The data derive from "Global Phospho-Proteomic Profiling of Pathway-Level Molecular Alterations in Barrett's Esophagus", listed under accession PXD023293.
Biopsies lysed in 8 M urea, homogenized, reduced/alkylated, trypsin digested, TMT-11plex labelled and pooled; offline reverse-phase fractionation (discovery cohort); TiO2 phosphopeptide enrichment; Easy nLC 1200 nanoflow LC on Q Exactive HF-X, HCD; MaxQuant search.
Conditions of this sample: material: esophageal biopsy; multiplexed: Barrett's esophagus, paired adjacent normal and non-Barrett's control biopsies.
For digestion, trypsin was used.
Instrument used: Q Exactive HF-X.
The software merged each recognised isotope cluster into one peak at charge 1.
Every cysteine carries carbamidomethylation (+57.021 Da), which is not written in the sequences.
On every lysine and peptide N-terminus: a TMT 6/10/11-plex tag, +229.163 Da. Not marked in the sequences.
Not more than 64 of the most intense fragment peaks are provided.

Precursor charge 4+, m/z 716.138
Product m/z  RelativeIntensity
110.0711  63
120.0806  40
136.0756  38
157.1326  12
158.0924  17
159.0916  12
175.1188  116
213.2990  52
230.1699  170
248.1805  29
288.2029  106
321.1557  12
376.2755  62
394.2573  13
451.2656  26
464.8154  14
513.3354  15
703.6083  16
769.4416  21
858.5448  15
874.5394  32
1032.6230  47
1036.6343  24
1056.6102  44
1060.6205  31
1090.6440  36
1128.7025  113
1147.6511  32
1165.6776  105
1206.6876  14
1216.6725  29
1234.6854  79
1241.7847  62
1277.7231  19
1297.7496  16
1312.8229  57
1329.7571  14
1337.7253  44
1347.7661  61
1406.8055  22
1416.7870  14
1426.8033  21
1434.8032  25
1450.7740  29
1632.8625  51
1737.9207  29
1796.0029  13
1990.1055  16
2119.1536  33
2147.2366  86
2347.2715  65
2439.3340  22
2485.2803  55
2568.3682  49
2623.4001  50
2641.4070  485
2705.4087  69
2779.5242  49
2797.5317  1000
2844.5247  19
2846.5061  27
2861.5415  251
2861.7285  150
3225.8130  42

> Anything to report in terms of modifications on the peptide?
Yes. Modification entry: oxidation on M10.

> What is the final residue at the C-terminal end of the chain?
Arginine, symbol R.

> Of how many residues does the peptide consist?
Residue count: 18.

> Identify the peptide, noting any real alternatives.
EKASWSSLSM[Oxidation]DEKVELYR (99%)

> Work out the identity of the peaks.
- imm Y, 136.0756
- y1-NH3, 158.0924
- imm W, 159.0916
- y1, 175.1188
- tag ion, 230.1699
- y2-NH3, 321.1557
- b3++, 394.2573
- y3, 451.2656
- b4, 874.5394
- a5, 1032.6230
- y6, 1036.6343
- b5, 1060.6205
- b6, 1147.6511
- y7, 1165.6776
- a7, 1206.6876
- b7-H2O, 1216.6725
- b7, 1234.6854
- b8-H2O, 1329.7571
- b8, 1347.7661
- a9, 1406.8055
- b9-H2O, 1416.7870
- b9, 1434.8032
- y10-CH4SO, 1450.7740
- b11-CH4SO, 1632.8625
- y13-CH4SO, 1737.9207
- b13-CH4SO, 2119.1536
- b15-CH4SO, 2347.2715
- y17-CH4SO, 2439.3340
- prec, 2861.5415

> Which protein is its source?
Cytochrome c oxidase subunit 4 isoform 1, mitochondrial (COX4I1, P13073), residues 66 to 83.